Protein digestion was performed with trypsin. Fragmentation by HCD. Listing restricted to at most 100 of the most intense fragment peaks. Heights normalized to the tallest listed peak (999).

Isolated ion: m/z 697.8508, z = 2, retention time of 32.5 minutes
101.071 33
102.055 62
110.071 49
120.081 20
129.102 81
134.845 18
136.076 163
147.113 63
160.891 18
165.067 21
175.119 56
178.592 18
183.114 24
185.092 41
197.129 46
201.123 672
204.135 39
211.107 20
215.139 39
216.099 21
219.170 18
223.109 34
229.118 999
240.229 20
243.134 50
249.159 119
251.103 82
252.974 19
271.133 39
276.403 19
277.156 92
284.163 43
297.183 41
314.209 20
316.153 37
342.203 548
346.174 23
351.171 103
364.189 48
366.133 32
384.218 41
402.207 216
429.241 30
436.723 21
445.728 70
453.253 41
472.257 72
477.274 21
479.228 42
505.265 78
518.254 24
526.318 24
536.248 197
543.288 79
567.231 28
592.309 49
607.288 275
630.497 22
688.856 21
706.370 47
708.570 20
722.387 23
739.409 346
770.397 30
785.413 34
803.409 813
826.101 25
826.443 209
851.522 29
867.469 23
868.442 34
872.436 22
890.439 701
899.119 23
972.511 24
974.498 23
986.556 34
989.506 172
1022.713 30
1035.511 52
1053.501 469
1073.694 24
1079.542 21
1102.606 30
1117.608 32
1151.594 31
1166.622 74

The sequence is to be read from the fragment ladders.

Taking the precursor at m/z 697.8508 with its charge of 2+, we get a neutral mass of 1393.687 Da.

Take water plus a proton (19.018) as the start and read the y series from the C-terminus:
y1 147.113: +128.095 = K
y2 204.135: +57.022 = G
y3 351.171: +147.036 = M(+15.99)
y4 479.228: +128.057 = Q
y5 536.248: +57.020 = G
y6 607.288: +71.040 = A
y8 803.409: +196.121 = possibly P + V
y9 890.439: +87.030 = S
y10 1053.501: +163.062 = Y
From: last y ion; to: whole peptide (MH+); difference: 341.19 = unidentified residues

b series, reading in from the N-terminus, initial value a proton (1.007):
b2 229.118: +228.111 = possibly D + L/I, or E + V, or M + P
b3 342.203: +113.085 = L/I
b4 505.265: +163.062 = Y

Putting the steps together: [228.111]LYS[196.121]AGQM[Oxidation]GK. This is not a full sequence. Any L could be I.

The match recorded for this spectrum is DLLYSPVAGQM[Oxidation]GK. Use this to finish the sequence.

The gap of 228.111 is DL, calculated 228.111.
The gap of 196.121 is PV, calculated 196.121.
The peptide's calculated mass is 1393.691 Da.

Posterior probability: 0.99
Fragment matches: y1 +K 147.113 | y2 +G 204.135 | y3 +M[Oxidation] 351.171 | y4 +Q 479.228 | y5 +G 536.248 | y6 +A 607.288 | y8 +PV 803.409 | y8++ 402.207 | y9 +S 890.439 | y9++ 445.728 | y10 +Y 1053.501 | b2 +DL 229.118 | b3 +L 342.203 | b4 +Y 505.265 | y1-H2O 129.102 | y6-CH4SO 543.288 | y8-CH4SO 739.409 | y9-CH4SO 826.443 | y9-H2O 872.436 | y9-H2O++ 436.723 | y10-CH4SO 989.506 | y10-H2O++ 518.254 | b2-H2O 211.107 | a2 201.123 | a3 314.209 | a4 477.274 | precursor-H2O++ 688.856 | internal SP 185.092 | internal PV 197.129 | internal YS-CO 223.109 | internal LY-CO 249.159 | internal YS 251.103 | internal LY 277.156 | internal LYS-H2O 346.174 | internal LYS 364.189 | imm(Q) 101.071 | imm(Y) 136.076